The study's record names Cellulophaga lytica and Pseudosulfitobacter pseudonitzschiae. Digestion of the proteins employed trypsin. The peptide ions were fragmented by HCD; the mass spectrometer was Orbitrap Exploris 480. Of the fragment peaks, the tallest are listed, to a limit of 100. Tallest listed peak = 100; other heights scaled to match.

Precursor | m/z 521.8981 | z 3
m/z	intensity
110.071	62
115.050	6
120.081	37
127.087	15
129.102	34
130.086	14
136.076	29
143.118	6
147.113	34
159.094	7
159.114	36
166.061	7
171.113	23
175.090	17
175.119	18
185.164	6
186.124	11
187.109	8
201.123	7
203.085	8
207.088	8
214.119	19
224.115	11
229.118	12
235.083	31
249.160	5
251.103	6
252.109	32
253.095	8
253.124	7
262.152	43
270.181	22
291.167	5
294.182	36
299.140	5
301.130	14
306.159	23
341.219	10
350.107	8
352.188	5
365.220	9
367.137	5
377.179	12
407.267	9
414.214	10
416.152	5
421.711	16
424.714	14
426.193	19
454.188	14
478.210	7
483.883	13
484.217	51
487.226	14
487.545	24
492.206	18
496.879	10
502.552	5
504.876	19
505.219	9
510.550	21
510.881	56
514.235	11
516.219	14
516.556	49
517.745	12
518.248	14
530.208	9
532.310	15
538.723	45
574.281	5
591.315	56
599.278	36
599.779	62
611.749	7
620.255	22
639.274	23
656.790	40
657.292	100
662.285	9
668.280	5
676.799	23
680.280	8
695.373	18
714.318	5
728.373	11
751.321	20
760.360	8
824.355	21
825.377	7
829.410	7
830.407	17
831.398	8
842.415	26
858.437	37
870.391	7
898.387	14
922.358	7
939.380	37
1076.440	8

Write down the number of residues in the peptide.
12 residues.

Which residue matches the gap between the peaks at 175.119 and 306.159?
The step is 131.040; methionine (M) has residue mass 131.040 and matches it.

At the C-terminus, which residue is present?
Arginine, R.

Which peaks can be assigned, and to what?
y1+ (175.119), y2+ (306.159), y6++ (424.714), y8++ (517.745), y9++ (599.278), y10++ (656.790), y11+++ (483.883), b2+ (252.109), b3+ (367.137), y4-NH3+ (574.281), y5-NH3+ (760.360), y6-H2O+ (830.407), y6-NH3+ (831.398), b2-NH3+ (235.083), b3-NH3+ (350.107), a2+ (224.115), prec-NH3+++ (516.219), immonium H (110.071), immonium Y (136.076), immonium W (159.094), y8++ iso1 (518.248)

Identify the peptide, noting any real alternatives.
NHDYGEAWREMR, 99%